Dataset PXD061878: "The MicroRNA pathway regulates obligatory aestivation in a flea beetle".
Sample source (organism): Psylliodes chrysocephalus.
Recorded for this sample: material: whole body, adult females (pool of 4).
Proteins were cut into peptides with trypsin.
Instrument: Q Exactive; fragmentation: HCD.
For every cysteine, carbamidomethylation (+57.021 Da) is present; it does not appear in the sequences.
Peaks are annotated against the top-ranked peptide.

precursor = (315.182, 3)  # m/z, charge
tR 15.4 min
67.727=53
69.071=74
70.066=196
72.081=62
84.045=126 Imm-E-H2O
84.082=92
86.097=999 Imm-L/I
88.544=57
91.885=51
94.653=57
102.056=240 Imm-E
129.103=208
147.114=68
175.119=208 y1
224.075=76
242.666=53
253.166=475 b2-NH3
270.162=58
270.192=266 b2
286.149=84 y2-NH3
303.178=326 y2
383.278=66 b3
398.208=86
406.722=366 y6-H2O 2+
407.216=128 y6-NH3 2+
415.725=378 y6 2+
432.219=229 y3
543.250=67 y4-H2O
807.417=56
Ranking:
1) IRLEEQR (99%)
PTMs: none | Chemical formula: C39H70N14O13 | Calculated monoisotopic mass: 942.5247 Da | Cleavages seen: 6 of 6 | From protein: Uncharacterized protein (PSYICH_LOCUS8518, A0A9P0GG61) | Neutral mass: 942.524 Da